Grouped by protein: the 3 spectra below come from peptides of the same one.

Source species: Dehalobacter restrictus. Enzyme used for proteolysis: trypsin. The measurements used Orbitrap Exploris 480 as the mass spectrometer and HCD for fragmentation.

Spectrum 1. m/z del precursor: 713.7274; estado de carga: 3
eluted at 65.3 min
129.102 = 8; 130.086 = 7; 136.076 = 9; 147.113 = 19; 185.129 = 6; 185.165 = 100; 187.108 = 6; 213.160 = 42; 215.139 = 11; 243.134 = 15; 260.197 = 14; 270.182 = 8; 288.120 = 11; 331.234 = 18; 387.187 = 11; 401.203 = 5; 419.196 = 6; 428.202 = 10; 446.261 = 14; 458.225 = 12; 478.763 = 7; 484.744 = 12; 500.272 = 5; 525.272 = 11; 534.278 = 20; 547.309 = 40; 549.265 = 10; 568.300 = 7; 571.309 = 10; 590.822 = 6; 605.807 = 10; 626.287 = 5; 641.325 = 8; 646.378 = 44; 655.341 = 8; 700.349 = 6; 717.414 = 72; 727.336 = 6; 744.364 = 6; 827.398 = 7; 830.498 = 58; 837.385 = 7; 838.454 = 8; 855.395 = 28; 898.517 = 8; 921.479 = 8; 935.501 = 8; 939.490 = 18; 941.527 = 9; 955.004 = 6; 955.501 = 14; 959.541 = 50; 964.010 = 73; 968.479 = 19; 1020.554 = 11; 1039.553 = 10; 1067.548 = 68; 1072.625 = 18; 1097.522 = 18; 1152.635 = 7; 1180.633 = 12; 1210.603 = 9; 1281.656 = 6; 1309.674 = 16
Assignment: VLGPARDETQIELAVTDAIK
How sure: 0.99
Other candidates: -
Identified fragments: y1-H2O (129.102), y1-NH3 (130.086), y1 (147.113), internal LA (185.129), a2 (185.165), b2 (213.160), internal IE-CO (215.139), internal IE (243.134), y2 (260.197), b3 (270.182), internal TDA (288.120), y3 (331.234), internal AVTD (387.187), internal TDAI (401.203), y4 (446.261), b10-H2O(2+) (525.272), b10(2+) (534.278), y5 (547.309), b11(2+) (590.822), y6 (646.378), b12(2+) (655.341), y7 (717.414), y8 (830.498), b9-H2O (921.479), y17(2+) (935.501), b9 (939.490), y9-H2O (941.527), y18-H2O(2+) (955.004), y18-NH3(2+) (955.501), y9 (959.541), y18(2+) (964.010), y19(2+) (1020.554), a10 (1039.553), b10 (1067.548), y10 (1072.625), a11 (1152.635), b11 (1180.633), b12 (1309.674)

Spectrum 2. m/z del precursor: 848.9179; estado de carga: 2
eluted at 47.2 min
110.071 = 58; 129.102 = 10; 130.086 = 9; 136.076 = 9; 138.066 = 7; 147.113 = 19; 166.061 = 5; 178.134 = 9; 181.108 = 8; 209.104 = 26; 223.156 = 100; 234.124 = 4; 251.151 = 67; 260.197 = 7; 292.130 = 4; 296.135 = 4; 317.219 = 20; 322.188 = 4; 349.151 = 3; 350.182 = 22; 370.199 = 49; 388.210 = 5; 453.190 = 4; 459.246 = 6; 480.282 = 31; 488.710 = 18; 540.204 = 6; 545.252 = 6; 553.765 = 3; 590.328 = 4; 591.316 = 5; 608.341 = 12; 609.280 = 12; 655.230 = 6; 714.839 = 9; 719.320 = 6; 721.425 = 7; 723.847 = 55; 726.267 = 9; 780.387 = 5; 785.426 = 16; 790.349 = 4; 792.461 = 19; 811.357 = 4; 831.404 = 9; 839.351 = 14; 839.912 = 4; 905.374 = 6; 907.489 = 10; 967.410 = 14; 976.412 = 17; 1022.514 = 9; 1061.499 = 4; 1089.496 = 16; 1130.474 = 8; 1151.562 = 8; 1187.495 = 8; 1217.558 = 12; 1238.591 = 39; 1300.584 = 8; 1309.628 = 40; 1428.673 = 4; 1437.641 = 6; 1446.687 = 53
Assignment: HIHASEDDALQYGIK
How sure: 0.99
Other candidates: -
Identified fragments: imm. H (110.071), y1-H2O (129.102), y1-NH3 (130.086), imm. Y (136.076), y1 (147.113), internal HA-CO (181.108), internal HA (209.104), a2 (223.156), b2 (251.151), y2 (260.197), internal QY (292.130), internal HAS (296.135), y3 (317.219), internal IHA (322.188), internal QYG (349.151), b3-H2O (370.199), b3 (388.210), b8(2+) (453.190), b4 (459.246), y4 (480.282), b9(2+) (488.710), b10(2+) (545.252), y5-NH3 (591.316), y5 (608.341), b11(2+) (609.280), y13-H2O(2+) (714.839), b13(2+) (719.320), y6 (721.425), y13(2+) (723.847), y14(2+) (780.387), b7 (790.349), y7 (792.461), precursor-H2O(2+) (839.912), b8 (905.374), y8 (907.489), b9 (976.412), y9 (1022.514), a10 (1061.499), b10 (1089.496), y10 (1151.562), b11 (1217.558), y11 (1238.591), y12 (1309.628), y13-H2O (1428.673), b13 (1437.641), y13 (1446.687)

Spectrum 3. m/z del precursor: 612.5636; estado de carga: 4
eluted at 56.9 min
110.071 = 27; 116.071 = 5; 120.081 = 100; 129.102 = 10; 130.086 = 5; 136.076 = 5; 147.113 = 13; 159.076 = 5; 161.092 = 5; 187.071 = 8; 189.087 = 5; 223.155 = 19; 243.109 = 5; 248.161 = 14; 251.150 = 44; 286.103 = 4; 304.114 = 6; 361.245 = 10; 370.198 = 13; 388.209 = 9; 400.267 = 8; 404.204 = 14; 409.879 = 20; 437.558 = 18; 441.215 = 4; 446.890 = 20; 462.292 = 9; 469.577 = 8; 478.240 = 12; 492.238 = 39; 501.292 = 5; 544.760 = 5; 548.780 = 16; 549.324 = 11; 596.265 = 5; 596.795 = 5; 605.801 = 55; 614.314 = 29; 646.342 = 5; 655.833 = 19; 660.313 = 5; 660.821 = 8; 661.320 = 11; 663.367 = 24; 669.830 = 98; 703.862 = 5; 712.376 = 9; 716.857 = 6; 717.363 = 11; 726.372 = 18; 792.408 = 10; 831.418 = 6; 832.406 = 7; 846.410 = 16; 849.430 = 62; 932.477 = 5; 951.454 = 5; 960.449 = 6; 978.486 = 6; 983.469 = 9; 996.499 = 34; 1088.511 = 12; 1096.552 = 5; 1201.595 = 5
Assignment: HLHLSEEHINQLFGENSTLTK
How sure: 0.99
Other candidates: -
Identified fragments: imm. H (110.071), y2-NH3(2+) (116.071), imm. F (120.081), y1-H2O (129.102), y1-NH3 (130.086), y1 (147.113), internal GE-CO (159.076), internal ST-CO (161.092), internal GE (187.071), internal ST (189.087), a2 (223.155), internal NQ (243.109), y2 (248.161), b2 (251.150), y3 (361.245), b3-H2O (370.198), b3 (388.209), b10(3+) (404.204), b11(3+) (446.890), y4 (462.292), b8(2+) (492.238), b4 (501.292), b9(2+) (548.780), y5 (549.324), b10-H2O(2+) (596.795), b10(2+) (605.801), y6-NH3 (646.342), b11-H2O(2+) (660.821), b11-NH3(2+) (661.320), y6 (663.367), b11(2+) (669.830), b6 (717.363), b12(2+) (726.372), y7 (792.408), y8-H2O (831.418), y8-NH3 (832.406), b7 (846.410), y8 (849.430), y9-H2O (978.486), b8 (983.469), y9 (996.499), b9 (1096.552)

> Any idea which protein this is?
Phosphate propanoyltransferase (pduL, A0A857DK33).

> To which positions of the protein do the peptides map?
HLHLSEEHINQLFGENSTLTK (14-34), VLGPARDETQIELAVTDAIK (64-83), HIHASEDDALQYGIK (123-137).

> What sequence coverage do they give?
In residues: 56 of 193, or 29%.